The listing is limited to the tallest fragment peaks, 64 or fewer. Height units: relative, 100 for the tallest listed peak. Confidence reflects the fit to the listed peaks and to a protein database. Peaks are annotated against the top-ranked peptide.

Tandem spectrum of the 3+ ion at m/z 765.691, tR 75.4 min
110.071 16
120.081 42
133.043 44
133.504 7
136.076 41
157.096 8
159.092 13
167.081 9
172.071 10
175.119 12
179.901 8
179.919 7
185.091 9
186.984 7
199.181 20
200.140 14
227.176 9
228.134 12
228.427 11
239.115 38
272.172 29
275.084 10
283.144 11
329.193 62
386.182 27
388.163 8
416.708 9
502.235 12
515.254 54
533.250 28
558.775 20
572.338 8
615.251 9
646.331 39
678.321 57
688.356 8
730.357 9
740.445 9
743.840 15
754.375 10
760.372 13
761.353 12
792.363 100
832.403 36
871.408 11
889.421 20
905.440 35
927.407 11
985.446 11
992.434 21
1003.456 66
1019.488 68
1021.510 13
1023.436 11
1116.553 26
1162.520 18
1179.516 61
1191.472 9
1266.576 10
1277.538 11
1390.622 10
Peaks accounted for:
110.071	H immonium
120.081	F immonium
133.043	C(cam) immonium
136.076	Y immonium
172.071	int GN
175.119	y1
200.140	int NL-CO
228.134	int NL
239.115	b2
272.172	y2
329.193	y3
386.182	b3
388.163	int NLC[Carbamidomethyl]
416.708	b7++
502.235	b9++
515.254	y5
533.250	b4
558.775	b10++
646.331	b5
678.321	y6
743.840	b13-NH3++
761.353	b6
792.363	y7
832.403	b7
871.408	b8-H2O
889.421	b8
905.440	y8
985.446	b9-H2O
1003.456	b9
1019.488	y9
1116.553	b10
1179.516	y10
1390.622	b12
Best candidate: THFFLN[Deamidated]AGNLC[Carbamidomethyl]NLNYGEGPR [strong, 90%]
Mods: deamidation on N6 and carbamidomethylation on C11
Monoisotopic mass: 2294.0539 Da
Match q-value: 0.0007
Taxon: Rattus norvegicus
Precursor neutral mass: 2294.051 Da
Order taken from the database: T1-H2, G16-E17

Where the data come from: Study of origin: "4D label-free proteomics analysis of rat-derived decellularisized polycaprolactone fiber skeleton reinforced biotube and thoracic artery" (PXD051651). The biological material was derived from Rattus norvegicus. Decellularized scaffolds trypsin-digested; peptides separated on EASY-nLC 1000 nano-UHPLC, NSI ionization, analysed label-free (4D) on Orbitrap Exploris 480. Sample details: material: decellularized polycaprolactone fiber reinforced biotube. Proteins were cut into peptides with trypsin. Precursor fragmentation: HCD.